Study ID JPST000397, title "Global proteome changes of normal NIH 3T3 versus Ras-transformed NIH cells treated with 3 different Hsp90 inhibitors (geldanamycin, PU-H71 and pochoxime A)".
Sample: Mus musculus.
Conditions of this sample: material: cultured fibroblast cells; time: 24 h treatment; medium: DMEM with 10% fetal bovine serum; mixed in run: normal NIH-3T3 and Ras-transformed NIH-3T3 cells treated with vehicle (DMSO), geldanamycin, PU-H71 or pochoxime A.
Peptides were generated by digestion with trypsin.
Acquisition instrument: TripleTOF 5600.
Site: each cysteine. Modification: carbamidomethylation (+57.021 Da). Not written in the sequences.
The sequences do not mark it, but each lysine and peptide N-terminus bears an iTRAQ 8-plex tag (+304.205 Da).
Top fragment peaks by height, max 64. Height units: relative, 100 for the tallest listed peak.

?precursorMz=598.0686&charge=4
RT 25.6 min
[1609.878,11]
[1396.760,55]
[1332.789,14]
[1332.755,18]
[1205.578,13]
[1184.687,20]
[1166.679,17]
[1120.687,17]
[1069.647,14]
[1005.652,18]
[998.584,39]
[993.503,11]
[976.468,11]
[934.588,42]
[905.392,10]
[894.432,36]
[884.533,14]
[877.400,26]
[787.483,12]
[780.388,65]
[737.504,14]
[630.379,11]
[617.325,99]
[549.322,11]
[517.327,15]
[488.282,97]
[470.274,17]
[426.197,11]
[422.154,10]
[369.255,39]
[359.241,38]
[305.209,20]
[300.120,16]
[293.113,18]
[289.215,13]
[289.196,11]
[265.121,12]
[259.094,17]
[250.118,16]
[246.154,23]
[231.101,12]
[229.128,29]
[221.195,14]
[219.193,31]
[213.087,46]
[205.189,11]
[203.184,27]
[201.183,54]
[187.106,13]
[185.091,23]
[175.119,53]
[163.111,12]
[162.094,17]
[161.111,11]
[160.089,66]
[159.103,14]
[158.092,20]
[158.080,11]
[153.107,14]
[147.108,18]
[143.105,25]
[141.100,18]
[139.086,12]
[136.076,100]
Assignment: KM[Oxidation]NVSPDVNYEELAR
Certainty: 0.99
Other contenders: -
Modified residues: oxidation on M2; Formula: C89[13C]14H169N27[15N]2O33S; Monoisotopic mass: 2388.2569 Da; Error: -4.8 ppm; Bond coverage: 12 of 14; Source protein: 26S proteasome regulatory subunit 6A (Psmc3, O88685); Position in protein: 375-389; Species: Mus musculus
Annotated peaks: 175.119 = y1, 246.154 = y2, 359.241 = y3, 488.282 = y4, 617.325 = y5, 780.388 = y6, 894.432 = y7, 993.503 = y8, 1205.578 = y10, 737.504 = b1, 369.255 = b1 2+, 884.533 = b2, 998.584 = b3, 1184.687 = b5, 1396.760 = b7, 1609.878 = b9, 158.092 = y1-NH3, 229.128 = y2-NH3, 470.274 = y4-H2O, 877.400 = y7-NH3, 976.468 = y8-NH3, 934.588 = b3-CH4SO, 1120.687 = b5-CH4SO, 1166.679 = b5-H2O, 185.091 = int(SP), 187.106 = int(VS), 213.087 = int(PD), 259.094 = int(EE), 293.113 = int(YE), 300.120 = int(SPD), 422.154 = int(YEE), 426.197 = int(PDVN), 136.076 = imm(Y), 305.209 = cleaved tag